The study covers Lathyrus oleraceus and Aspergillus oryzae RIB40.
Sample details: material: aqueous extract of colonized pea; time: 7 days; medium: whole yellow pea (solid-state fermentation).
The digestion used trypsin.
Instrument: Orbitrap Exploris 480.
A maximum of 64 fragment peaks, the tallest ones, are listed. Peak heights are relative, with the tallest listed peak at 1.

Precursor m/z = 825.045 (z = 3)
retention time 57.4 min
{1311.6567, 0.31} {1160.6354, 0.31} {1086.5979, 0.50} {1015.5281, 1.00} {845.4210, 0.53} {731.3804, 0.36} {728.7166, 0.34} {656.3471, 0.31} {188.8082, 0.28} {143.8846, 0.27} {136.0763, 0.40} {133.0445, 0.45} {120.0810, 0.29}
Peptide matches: {"QFYEDATFC(+57.02)PQAGLNGQGNSIR": "60%"}
Observed mass: 2472.113 Da
Assigned peaks: 120.0810 immonium F, 133.0445 immonium C(cam), 136.0763 immonium Y, 656.3471 y13++, 731.3804 y7, 845.4210 y8, 1015.5281 y10